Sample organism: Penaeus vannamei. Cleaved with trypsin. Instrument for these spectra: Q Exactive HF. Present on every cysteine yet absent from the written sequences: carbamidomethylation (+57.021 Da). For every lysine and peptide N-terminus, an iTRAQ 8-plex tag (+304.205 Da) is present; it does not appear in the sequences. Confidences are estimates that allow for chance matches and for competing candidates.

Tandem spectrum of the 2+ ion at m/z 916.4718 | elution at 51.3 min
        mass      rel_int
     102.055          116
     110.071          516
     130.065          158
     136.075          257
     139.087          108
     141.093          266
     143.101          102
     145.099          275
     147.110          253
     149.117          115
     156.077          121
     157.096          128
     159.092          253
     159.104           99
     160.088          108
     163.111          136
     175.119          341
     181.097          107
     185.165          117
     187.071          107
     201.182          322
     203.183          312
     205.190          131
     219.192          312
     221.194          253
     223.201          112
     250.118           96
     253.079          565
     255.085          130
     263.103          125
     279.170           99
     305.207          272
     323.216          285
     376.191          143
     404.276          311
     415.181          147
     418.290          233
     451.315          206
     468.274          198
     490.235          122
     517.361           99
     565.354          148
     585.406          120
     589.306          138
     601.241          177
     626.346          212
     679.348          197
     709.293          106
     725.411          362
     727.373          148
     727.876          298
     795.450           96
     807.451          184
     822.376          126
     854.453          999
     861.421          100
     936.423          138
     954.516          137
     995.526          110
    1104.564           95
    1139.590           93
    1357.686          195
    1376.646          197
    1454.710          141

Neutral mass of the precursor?
Evaluating 2 × (m/z − 1.00728) gives 1830.929 Da.

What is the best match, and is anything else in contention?
#1 YSAVEPSTEGEVIF: very high

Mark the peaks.
102.055 immonium E, 136.075 immonium Y, 279.170 y2+, 468.274 b1+, 626.346 b3+, 725.411 b4+, 854.453 b5+, 1139.590 b8+, 1454.710 b11+